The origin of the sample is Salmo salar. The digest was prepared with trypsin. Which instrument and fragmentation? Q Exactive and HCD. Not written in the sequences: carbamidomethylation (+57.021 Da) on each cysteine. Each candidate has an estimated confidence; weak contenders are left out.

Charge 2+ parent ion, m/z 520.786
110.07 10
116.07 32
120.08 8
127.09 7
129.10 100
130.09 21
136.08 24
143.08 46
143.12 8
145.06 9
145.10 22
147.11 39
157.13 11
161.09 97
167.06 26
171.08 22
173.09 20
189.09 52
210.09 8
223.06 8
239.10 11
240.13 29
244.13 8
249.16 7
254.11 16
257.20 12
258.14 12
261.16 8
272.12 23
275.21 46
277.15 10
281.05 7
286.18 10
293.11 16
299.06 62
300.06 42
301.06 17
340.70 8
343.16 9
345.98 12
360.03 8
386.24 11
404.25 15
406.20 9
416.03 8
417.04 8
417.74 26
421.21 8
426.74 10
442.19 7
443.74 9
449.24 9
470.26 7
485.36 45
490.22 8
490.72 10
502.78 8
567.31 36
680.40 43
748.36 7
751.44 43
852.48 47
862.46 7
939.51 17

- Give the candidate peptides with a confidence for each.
  TSTALYEKK
Reliability: confident, 99%

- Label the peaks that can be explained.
  y1: 147.11
y2: 275.21
y3: 404.25
y4: 567.31
y5: 680.40
y5++: 340.70
y6: 751.44
y7: 852.48
y7++: 426.74
y8: 939.51
y8++: 470.26
b2: 189.09
y1-H2O: 129.10
y1-NH3: 130.09
y2-H2O: 257.20
y3-H2O: 386.24
y7-H2O++: 417.74
b2-H2O: 171.08
b3-H2O: 272.12
b4-H2O: 343.16
a2: 161.09
int(TA-CO): 145.10
int(TA): 173.09
int(EK-H2O): 240.13
int(LY-CO): 249.16
int(EK): 258.14
int(LY): 277.15
int(TAL): 286.18
int(YE): 293.11
int(LYE): 406.20
int(YEK): 421.21
int(TALY): 449.24
imm. Y: 136.08